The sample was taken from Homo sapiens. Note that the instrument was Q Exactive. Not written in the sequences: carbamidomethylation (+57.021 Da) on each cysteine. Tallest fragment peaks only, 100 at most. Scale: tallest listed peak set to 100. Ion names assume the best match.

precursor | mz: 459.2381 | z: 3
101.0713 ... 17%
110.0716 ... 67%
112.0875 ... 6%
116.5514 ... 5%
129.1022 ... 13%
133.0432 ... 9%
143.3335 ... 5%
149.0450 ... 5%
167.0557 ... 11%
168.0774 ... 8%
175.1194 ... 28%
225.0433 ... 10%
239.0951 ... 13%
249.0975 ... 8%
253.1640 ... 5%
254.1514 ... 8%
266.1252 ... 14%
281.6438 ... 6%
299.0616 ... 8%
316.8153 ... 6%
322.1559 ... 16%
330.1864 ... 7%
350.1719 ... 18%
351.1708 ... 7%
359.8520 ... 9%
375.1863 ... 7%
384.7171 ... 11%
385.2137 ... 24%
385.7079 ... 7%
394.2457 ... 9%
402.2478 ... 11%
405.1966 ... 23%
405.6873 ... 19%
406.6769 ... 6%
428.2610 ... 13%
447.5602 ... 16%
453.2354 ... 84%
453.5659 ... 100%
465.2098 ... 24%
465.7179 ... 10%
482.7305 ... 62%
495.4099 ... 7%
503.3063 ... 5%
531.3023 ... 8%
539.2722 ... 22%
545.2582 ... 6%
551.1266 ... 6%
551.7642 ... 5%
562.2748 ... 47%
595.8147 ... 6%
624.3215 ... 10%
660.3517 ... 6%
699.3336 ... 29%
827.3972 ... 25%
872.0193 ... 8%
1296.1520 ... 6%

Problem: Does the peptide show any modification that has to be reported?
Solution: Modifications to report: none.

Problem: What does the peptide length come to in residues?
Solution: Residue count: 11.

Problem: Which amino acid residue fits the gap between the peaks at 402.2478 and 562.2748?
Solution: Gap 160.0270: cysteine (C) with carbamidomethylation, residue mass 160.0306.

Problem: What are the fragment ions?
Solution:
y1: 175.12
y3: 402.25
y4: 562.27
y4^2+: 281.64
y5: 699.33
y5^2+: 350.17
y6: 827.40
y7^2+: 482.73
y8^2+: 539.27
y8^3+: 359.85
y9^2+: 595.81
y10^2+: 624.32
b9^2+: 551.76
y3-17: 385.21
y4-17: 545.26
y6-17^2+: 405.69
b2-18: 168.08
b4-18: 394.25
b5-18: 531.30
b6-17: 660.35
b6-18^2+: 330.19
a1: 101.07
parent-18^3+: 453.24
parent-17^3+: 453.57
HQ internal: 266.13
immonium H: 110.07
immonium R-17: 112.09
immonium C(cam): 133.04

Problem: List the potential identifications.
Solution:
* QGLIHQHCQVR	0.99